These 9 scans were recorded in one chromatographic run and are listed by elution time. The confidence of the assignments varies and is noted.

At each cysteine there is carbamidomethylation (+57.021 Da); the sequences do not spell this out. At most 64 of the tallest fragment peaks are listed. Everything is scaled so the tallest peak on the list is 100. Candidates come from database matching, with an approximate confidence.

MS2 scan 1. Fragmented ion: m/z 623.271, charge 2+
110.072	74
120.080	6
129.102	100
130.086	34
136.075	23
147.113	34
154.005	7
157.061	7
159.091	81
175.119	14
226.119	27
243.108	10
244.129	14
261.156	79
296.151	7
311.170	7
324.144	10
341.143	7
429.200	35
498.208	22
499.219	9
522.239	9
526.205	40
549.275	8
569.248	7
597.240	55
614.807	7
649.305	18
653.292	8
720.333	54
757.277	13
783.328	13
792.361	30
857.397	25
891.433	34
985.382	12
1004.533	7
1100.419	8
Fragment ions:
- 147.113: y1 +K
- 261.156: y2 +N
- 649.305: y5 +CLD
- 720.333: y6 +A
- 857.397: y7 +H
- 429.200: y7++
- 522.239: y8++ +W
- 526.205: b4
- 597.240: b5 +A
- 757.277: b6 +C
- 985.382: b8 +LD
- 129.102: y1-H2O
- 130.086: y1-NH3
- 244.129: y2-NH3
- 498.208: a4
- 569.248: a5
- 296.151: int WH-CO
- 324.144: int WH
- 110.072: Imm-H
- 159.091: Imm-W
Call: SDWHACLDNK
Assignment confidence: 0.99

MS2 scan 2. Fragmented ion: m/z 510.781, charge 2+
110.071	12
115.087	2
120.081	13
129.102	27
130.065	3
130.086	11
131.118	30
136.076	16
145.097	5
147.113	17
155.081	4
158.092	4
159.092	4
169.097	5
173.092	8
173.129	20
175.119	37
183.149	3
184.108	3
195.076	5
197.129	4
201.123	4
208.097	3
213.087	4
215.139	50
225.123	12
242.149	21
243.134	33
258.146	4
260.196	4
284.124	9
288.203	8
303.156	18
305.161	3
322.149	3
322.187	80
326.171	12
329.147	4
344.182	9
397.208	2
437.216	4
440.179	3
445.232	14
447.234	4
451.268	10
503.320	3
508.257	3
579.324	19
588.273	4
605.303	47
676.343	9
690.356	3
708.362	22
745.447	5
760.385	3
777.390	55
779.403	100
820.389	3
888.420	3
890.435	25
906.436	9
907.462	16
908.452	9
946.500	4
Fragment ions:
- 175.119: y1 +R
- 288.203: y2 +I
- 451.268: y3 +Y
- 579.324: y4 +Q
- 708.362: y5 +E
- 779.403: y6 +A
- 907.462: y7 +Q
- 242.149: b2 +LQ
- 158.092: y1-NH3
- 690.356: y5-H2O
- 890.435: y7-NH3
- 445.232: y7-H2O++
- 225.123: b2-NH3
- 329.147: int QAE
- 136.076: Imm-Y
Call: LQAEQYIR
Assignment confidence: 0.90
Likely interfering peptide: LETAPADFR (2+), giving b2 243.134, y2 322.187, b3 344.182, y3 437.216, y5 605.303, y6 676.343, y7 777.390, y8 906.436

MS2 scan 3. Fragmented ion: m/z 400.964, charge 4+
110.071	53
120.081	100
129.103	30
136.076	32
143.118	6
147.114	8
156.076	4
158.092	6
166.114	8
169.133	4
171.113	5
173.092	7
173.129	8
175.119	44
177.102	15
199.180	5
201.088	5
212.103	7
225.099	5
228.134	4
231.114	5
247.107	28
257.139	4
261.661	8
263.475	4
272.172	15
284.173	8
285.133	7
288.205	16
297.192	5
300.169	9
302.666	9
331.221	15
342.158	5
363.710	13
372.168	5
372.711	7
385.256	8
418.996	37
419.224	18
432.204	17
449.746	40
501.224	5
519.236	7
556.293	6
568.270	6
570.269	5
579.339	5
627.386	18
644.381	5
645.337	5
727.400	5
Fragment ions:
- 175.119: y1 +R
- 331.221: y2 +R
- 166.114: y2++
- 372.711: y7++
- 449.746: y9++ +PG
- 300.169: y9+++
- 727.400: y14++
- 432.204: b3 +FFH
- 519.236: b4 +S
- 158.092: y1-NH3
- 556.293: y5-H2O
- 363.710: y7-H2O++
- 645.337: y13-NH3++
- 501.224: b4-H2O
- 143.118: int GL-CO
- 171.113: int GL
- 212.103: int PGG
- 225.099: int HS
- 228.134: int GGL
- 257.139: int FH-CO
- 285.133: int FH
- 372.168: int FHS
- 110.071: Imm-H
- 120.081: Imm-F
Call: FFHSIAPGGLAGDRR
Assignment confidence: 0.99

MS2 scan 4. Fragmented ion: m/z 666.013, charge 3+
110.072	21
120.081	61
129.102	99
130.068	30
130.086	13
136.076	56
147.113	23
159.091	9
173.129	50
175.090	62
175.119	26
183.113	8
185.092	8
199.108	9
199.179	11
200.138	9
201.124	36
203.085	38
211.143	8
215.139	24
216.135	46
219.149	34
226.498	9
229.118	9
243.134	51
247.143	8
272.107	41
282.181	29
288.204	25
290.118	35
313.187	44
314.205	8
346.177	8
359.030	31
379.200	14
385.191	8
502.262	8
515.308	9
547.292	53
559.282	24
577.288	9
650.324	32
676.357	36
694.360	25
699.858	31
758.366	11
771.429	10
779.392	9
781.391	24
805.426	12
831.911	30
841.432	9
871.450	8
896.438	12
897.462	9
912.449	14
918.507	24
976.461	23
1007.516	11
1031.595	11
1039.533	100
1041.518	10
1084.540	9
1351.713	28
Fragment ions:
- 147.113: y1 +K
- 379.200: y3 +MT
- 547.292: y5 +PA
- 694.360: y6 +F
- 841.432: y7 +F
- 1039.533: y9 +PT
- 1351.713: y12 +PSK
- 676.357: y12++
- 203.085: b2 +MA
- 290.118: b3 +S
- 129.102: y1-H2O
- 130.086: y1-NH3
- 272.107: b3-H2O
- 385.191: b4-H2O
- 175.090: a2
- 313.187: int PSK
- 314.205: int SIL
- 346.177: int PTF
- 120.081: Imm-F
Call: MASILEPSKPTFFPAMTK
Assignment confidence: 0.99
Likely interfering peptide: VTVIFVLGGPGSGK (2+), giving b2 201.124, y6 502.262, y7 559.282, y10 918.507, y11 1031.595

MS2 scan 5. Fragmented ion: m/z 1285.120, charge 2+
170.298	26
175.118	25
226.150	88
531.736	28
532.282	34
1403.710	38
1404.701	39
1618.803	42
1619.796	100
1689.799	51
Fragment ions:
- 175.118: y1 +R
- 532.282: y4 +QQT
- 1403.710: y13
- 1618.803: y16 +SGA
- 1689.799: y17 +A
Call: MVVSTYQAASGAGAAAMEELVQQTR
Assignment confidence: 0.60
Alternatives: anything else 0.40

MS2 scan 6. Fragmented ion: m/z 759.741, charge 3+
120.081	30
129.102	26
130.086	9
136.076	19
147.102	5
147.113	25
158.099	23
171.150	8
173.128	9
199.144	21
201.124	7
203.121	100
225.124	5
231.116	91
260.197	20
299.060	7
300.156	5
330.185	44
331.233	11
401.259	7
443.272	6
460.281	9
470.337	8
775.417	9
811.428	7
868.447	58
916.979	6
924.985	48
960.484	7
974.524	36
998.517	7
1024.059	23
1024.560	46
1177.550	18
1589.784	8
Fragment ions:
- 147.113: y1 +K
- 260.197: y2 +L
- 331.233: y3 +A
- 460.281: y4 +E
- 775.417: y14++
- 868.447: y16++ +GE
- 924.985: y17++ +L
- 974.524: y18++ +V
- 1024.059: y19++ +V
- 231.116: b2 +MV
- 330.185: b3 +V
- 129.102: y1-H2O
- 130.086: y1-NH3
- 203.121: a2
- 171.150: int VV-CO
- 173.128: int SL-CO
- 199.144: int VV
- 201.124: int SL
- 300.156: int LGE
- 136.076: Imm-Y
- 1024.560: y19++ 13C
Call: MVVVLGELGGRDEYSLVEALK
Assignment confidence: 0.90

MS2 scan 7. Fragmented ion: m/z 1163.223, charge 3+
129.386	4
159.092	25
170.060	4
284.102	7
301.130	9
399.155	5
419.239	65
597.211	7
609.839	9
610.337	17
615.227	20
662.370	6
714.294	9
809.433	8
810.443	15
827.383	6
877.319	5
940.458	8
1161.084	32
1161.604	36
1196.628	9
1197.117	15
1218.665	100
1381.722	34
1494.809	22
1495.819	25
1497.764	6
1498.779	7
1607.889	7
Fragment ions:
- 419.239: y3 +PFR
- 662.370: y5 +KD
- 809.433: y6 +F
- 1218.665: y10
- 609.839: y10++
- 1381.722: y11 +Y
- 1494.809: y12 +L
- 1607.889: y13 +I
- 1161.084: y20++
- 1196.628: y21++ +A
- 301.130: b2 +WN
- 284.102: b2-NH3
- 615.227: int PGEDSE
- 159.092: Imm-W
- 1495.819: y12 13C
Call: WNYDGSSTGQAPGEDSEVILYPQAIFKDPFR
Assignment confidence: 0.90

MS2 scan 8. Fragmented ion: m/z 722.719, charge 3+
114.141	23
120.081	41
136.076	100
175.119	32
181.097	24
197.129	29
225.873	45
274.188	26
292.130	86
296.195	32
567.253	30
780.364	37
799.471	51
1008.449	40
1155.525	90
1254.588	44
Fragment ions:
- 175.119: y1 +R
- 567.253: y5
- 780.364: y8 +GGV
- 1008.449: y10 +NN
- 1155.525: y11 +F
- 1254.588: y12 +V
- 292.130: b2 +YQ
- 799.471: b7
- 197.129: int PV
- 296.195: int PVV
- 120.081: Imm-F
- 136.076: Imm-Y
Call: YQLPVVVIVFNNGGVYGGDR
Assignment confidence: 0.90

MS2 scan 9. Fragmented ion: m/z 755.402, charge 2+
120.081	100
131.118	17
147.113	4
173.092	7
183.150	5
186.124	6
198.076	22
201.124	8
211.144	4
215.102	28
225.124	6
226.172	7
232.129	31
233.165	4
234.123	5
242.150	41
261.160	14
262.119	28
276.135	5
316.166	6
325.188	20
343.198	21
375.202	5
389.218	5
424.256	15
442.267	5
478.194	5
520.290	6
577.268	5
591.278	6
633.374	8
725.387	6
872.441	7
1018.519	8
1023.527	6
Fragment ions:
- 232.129: y2 +NV
- 242.150: b2 +LQ
- 343.198: b3 +T
- 442.267: b4 +V
- 1018.519: b9
- 215.102: y2-NH3
- 225.124: b2-NH3
- 325.188: b3-H2O
- 424.256: b4-H2O
- 725.387: b7-H2O
- 201.124: int TV
- 233.165: int IF-CO
- 234.123: int FN-CO
- 261.160: int IF
- 262.119: int FN
- 276.135: int FQ
- 375.202: int IFN
- 389.218: int FQI
- 478.194: int DSFQ
- 120.081: Imm-F
Call: LQTVVDSFQIFNV
Assignment confidence: 0.90

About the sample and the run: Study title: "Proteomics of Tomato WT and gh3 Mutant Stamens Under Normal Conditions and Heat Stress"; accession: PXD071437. Derived from Solanum lycopersicum. Proteomes of tomato Micro-Tom wild type and gh3 mutant stamens are compared. Stamens from 10 mm buds were sampled under normal conditions and after 5 days of heat stress. The design tests genotype and heat effects. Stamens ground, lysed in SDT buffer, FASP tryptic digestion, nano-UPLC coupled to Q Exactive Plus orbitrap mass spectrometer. Conditions of this sample: strain: Micro-Tom; material: stamens from 10 mm floral buds. Enzyme used for proteolysis: trypsin.